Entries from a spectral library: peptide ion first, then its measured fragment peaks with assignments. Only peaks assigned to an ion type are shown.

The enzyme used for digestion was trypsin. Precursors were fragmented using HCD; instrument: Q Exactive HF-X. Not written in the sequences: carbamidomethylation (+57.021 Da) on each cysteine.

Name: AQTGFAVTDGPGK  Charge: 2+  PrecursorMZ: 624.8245
101.073 10 Imm-Q
120.082 24 Imm-F
129.104 28 y1-H2O+
130.088 12 y1-NH3+
147.115 24 y1+
183.079 59 b2-NH3+
200.106 100 b2+
301.155 17 b3+
301.193 16 y3+
306.149 11 TGF internal
358.214 65 y4+
377.186 11 TGFA internal
473.238 16 y5+
574.291 50 y6+
580.301 10 y12-H2O++
615.816 10 parent-H2O++
673.360 34 y7+
744.398 55 y8+
891.471 23 y9+
948.489 47 y10+
1049.540 89 y11+
Certainty: 99%